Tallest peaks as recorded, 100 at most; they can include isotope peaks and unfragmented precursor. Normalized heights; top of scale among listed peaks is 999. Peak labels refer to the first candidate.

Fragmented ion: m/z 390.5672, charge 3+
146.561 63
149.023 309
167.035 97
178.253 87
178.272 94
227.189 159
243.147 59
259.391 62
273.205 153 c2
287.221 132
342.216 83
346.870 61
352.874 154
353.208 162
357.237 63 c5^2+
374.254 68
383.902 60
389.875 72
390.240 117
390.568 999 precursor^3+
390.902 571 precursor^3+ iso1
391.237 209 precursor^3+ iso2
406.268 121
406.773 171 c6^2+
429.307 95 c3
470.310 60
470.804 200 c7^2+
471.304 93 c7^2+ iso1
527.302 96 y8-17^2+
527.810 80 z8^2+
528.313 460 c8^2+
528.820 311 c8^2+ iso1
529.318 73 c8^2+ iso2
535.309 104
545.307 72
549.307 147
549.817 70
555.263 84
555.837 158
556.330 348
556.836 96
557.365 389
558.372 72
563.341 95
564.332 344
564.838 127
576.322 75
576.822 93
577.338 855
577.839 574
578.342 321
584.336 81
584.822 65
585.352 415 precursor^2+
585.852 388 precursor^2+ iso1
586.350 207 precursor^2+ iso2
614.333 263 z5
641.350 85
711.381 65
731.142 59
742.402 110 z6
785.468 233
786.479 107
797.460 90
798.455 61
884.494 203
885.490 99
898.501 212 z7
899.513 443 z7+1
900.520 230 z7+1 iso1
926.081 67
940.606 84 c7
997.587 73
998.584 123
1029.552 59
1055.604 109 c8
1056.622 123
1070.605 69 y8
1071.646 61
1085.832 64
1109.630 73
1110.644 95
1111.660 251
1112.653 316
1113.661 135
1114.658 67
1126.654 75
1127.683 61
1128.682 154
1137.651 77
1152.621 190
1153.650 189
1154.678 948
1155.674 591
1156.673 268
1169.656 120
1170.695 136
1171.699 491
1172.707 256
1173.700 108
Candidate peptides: {"VRRQRVQDL": 0.99}
Mods: none; Chemical formula: C48H88N20O14; Mass error: +0.8 ppm; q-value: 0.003; From protein: Caprin-1 (CAPRIN1, Q14444); Protein's organism: Homo sapiens; Neutral mass: 1168.680 Da; Order not shown by the fragments: none

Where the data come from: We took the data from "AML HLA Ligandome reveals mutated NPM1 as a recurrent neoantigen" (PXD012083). The biological source of the sample is Homo sapiens. Digestion: none; peptides measured without protease treatment. Precursor fragmentation: EThcD.